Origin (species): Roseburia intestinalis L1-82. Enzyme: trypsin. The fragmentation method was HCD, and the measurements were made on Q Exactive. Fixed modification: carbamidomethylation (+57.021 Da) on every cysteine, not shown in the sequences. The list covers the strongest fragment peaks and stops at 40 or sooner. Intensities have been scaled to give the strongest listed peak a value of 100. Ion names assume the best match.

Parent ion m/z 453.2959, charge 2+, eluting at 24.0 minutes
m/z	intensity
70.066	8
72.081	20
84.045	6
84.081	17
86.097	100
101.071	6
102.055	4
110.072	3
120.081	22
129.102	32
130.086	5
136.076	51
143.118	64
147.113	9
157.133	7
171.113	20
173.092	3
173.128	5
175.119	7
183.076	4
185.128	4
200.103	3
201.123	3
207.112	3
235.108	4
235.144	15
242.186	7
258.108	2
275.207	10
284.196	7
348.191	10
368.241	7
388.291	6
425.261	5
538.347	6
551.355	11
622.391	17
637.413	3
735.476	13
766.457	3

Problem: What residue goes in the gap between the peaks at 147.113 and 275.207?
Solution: Peak-to-peak difference 128.094; matches lysine (K), residue mass 128.095.

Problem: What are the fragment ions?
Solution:
ion	m/z
y(1) +K	147.113
y(2) +K	275.207
y(3) +L	388.291
y(4) +Y	551.355
y(5) +A	622.391
y(6) +L	735.476
y(6)²⁺	368.241
b(2) +GL	171.113
b(3) +L	284.196
y(1)-H2O	129.102
y(1)-NH3	130.086
a(2)	143.118
internal LA-CO	157.133
internal LA	185.128
internal AY-CO	207.112
internal AY	235.108
internal LK	242.186
internal LAY	348.191
imm K-NH3	84.081
imm L/I	86.097
imm Y	136.076

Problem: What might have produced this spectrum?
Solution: GLLAYLKK - 0.99
Probably mixed in: YVEAQEVIHLR, charge 3, m/z 452.92; its peaks: y(1) 175.119, y(3) 425.261, y(4) 538.347, y(5) 637.413, y(6) 766.457